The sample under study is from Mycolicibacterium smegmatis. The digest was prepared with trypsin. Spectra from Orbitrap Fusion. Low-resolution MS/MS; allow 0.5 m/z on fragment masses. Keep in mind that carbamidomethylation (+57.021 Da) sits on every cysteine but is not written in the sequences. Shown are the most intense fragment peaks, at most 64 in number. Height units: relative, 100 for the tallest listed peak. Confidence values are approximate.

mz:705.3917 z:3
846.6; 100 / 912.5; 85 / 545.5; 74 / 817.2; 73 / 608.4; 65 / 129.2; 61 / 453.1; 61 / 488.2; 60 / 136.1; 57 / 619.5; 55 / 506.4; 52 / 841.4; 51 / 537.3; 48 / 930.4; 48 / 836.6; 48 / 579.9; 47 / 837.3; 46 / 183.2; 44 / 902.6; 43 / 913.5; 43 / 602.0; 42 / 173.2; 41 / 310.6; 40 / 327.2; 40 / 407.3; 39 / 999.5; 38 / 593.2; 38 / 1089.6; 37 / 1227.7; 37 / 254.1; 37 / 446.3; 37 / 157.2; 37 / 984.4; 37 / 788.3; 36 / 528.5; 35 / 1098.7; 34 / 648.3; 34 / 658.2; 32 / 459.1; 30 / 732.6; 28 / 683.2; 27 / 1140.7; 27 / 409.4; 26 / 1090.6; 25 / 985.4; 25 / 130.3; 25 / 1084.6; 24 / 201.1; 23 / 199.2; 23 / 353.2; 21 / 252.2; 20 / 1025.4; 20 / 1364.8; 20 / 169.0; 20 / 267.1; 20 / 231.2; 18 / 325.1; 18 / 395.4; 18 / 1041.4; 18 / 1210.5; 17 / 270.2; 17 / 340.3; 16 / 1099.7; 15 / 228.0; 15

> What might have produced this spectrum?
1. RLHVIIGDANLAETSTYLK, firm, 99%

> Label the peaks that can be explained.
a1+ or y1-H2O+ = 129.2, immonium Y = 136.1, b2-H2O+ = 252.2, b2+ = 270.2, b7++ = 395.4, b3+ = 407.3, b8++ = 453.1, b9++ = 488.2, b4+ = 506.4, b10++ = 545.5, b11++ = 602.0, b5+ = 619.5, b6+ = 732.6, y7+ = 841.4, b16++ = 846.6, y8+ = 912.5, y8+ isotope = 913.5, b18++ = 984.4, y9+ = 1025.4, b10+ = 1089.6, b10+ isotope = 1090.6, y11+ = 1210.5

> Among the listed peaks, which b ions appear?
b2, b3, b4, b5, b6, b7, b8, b9, b10, b11, b16 and b18.

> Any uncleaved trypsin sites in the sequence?
Yes: after R1 (1 in all).

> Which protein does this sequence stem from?
Pup deamidase/depupylase (dop, A0QZ49), residues 240 to 258.

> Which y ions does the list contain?
y7, y8, y9 and y11.